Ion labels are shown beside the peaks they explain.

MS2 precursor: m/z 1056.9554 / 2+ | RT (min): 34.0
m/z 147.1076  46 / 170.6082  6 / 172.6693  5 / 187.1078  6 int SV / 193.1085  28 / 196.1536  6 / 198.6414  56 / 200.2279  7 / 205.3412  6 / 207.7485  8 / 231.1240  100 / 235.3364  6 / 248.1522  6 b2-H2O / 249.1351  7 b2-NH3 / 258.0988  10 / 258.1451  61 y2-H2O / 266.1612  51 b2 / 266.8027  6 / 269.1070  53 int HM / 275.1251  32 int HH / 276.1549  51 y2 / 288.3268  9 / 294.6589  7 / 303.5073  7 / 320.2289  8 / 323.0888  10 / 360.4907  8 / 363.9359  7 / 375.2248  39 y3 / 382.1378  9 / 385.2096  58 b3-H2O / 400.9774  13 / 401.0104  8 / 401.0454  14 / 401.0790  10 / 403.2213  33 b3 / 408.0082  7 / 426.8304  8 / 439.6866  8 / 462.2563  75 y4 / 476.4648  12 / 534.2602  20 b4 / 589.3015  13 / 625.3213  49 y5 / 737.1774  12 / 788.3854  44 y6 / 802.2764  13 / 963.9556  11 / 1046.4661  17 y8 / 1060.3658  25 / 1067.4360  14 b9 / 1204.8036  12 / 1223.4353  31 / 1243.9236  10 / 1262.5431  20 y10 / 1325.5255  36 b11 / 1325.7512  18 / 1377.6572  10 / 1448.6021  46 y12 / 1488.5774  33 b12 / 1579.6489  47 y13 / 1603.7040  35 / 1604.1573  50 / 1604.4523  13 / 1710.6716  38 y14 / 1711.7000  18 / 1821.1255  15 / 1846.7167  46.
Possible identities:
1. KHHMMGETDEEYYSVEK | very strong
Modified residues: none
Chemical formula: C90H133N23O32S2
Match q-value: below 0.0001
Neutral mass: 2111.896 Da

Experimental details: Biological source: Schistosoma mansoni. Proteins were proteolysed with trypsin.